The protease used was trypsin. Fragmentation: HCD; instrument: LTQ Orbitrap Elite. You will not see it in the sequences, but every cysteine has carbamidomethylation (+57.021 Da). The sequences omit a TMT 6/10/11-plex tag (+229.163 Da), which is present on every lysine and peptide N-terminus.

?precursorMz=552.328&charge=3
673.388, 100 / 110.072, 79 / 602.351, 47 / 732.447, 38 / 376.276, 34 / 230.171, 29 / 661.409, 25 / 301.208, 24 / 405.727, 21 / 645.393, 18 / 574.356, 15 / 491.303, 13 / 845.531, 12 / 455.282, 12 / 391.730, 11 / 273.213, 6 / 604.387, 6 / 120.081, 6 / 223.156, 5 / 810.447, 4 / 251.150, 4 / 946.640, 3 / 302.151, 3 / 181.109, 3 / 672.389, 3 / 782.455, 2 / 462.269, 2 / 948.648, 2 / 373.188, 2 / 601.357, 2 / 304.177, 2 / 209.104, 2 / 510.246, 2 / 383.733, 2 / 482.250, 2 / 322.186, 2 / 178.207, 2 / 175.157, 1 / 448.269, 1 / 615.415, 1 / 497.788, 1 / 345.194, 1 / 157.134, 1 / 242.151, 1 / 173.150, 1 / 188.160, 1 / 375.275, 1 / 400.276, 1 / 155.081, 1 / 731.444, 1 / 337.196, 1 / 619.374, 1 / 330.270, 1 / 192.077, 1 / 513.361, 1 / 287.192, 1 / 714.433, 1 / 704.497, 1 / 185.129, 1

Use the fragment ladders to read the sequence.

Given a precursor m/z of 552.328 and a charge of 3+, the neutral mass equals 1653.962 Da.

y series from the C-terminal end, starting value H2O + H+ (19.018):
y1 376.276: +357.258 = K(+229.16)
y2 491.303: +115.027 = D
y3 604.387: +113.084 = L/I
y4 661.409: +57.022 = G
y5 732.447: +71.038 = A
y6 845.531: +113.084 = L/I
Step from the final y ion to the whole peptide (MH+): 809.44 = a gap that this step does not resolve

Series: b; read from: N-terminus; start: a proton (1.007):
b1 301.208: +300.201 = A with the terminal +229.16
b3 455.282: +154.074 = perhaps G + P (order unknown)
b4 602.351: +147.069 = F
b5 673.388: +71.037 = A
b6 810.447: +137.059 = H

So far the sequence reads A[gap 154.074]FAHLAGLDK, with masses in place of the unread parts. Each L may be isoleucine.

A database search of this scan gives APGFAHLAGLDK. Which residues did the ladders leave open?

The gap of 154.074 is PG, calculated 154.074.
The peptide's calculated mass is 1653.961 Da.

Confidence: 99%
What each peak is:
immonium H 110.072
immonium F 120.081
internal PG 155.081
internal LA-CO 157.134
internal AH-CO 181.109
internal LA 185.129
internal AH 209.104
internal HL-CO 223.156
tag ion 230.171
internal LAG 242.151
internal HL 251.150
a1+ 273.213
b1+ 301.208
internal PGF 302.151
internal AHL 322.186
internal PGFA 373.188
y1+ 376.276
b6++ 405.727
b3+ 455.282
b7++ 462.269
y2+ 491.303
b8++ 497.788
internal PGFAH 510.246
a4+ 574.356
b4+ 602.351
y3+ 604.387
a5+ 645.393
y4+ 661.409
b5+ 673.388
y5-H2O+ 714.433
y5+ 732.447
a6+ 782.455
b6+ 810.447
y6+ 845.531